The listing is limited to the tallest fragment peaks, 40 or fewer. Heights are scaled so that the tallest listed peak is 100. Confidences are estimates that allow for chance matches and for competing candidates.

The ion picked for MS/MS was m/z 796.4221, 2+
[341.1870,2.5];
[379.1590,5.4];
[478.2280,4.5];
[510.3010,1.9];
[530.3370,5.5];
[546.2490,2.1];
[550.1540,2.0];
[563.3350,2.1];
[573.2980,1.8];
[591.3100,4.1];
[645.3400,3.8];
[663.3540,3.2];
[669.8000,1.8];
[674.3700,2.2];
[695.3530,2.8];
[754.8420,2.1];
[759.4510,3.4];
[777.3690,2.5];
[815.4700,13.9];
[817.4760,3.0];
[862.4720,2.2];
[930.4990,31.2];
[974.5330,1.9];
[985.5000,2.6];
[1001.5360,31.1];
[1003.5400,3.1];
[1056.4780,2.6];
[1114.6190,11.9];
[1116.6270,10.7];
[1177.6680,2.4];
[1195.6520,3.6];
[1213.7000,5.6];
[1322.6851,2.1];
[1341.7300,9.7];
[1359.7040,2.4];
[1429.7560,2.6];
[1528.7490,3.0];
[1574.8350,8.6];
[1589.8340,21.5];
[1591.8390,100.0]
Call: YSQVLAN[+0.9840]GLDNKLR (99%)
Modifications: deamidation on N7; Calculated mass: 1590.8366 Da; Precursor error: -4.3 ppm; Share of listed intensity explained: 69%; Bond coverage: 7 of 13; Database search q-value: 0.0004; Protein's organism: Homo sapiens; Precursor neutral mass: 1590.830 Da; Order taken from the database: Y1-S2, G8-D10, N11-R14
Fragment annotation: 530.34 y4+, 815.47 y7+ +GLD, 930.50 y8+ +N[+0.9840], 1001.54 y9+ +A, 1114.62 y10+ +L, 1213.70 y11+ +V, 1341.73 y12+ +Q, 379.16 b3+ +YSQ, 478.23 b4+ +V, 591.31 b5+ +L, 777.37 b7+ +AN[+0.9840], 573.30 b5-H2O+, 1591.84 p+

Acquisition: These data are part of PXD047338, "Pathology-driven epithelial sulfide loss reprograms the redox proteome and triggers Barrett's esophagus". The sample comes from Homo sapiens. Sample conditions: material: esophageal biopsy. Digestion: trypsin. Mass spectrometer used: timsTOF Pro 2.